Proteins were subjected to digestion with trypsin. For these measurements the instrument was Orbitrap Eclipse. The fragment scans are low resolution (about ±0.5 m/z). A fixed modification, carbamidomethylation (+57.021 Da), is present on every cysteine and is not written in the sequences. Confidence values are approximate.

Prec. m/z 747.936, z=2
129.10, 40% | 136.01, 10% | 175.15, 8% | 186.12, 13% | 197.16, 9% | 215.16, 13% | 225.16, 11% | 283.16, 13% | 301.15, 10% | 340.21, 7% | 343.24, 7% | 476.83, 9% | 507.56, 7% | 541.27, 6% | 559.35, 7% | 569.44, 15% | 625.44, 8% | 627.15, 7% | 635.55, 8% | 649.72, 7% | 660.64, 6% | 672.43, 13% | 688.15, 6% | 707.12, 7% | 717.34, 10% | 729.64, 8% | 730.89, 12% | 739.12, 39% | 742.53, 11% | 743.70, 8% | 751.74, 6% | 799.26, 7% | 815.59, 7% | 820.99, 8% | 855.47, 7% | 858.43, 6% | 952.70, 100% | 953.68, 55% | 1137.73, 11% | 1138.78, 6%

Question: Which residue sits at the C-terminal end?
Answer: That is arginine (R).

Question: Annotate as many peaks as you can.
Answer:
175.15,y1 +R
343.24,y7++
742.53,y8 +G
855.47,y9 +L
952.70,y10 +P
476.83,y10++
1137.73,y12 +GK
569.44,y12++
627.15,y13++ +D
225.16,b2-H2O
340.21,b3-H2O
215.16,a2
739.12,precursor-H2O++
953.68,y10 isotope
1138.78,y12 isotope

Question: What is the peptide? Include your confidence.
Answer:
1. ELDGKPLGAGLVGLR (99%)

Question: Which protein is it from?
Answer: Uncharacterized protein (TGME49_213388, S8F8Y2), residues 301 to 315.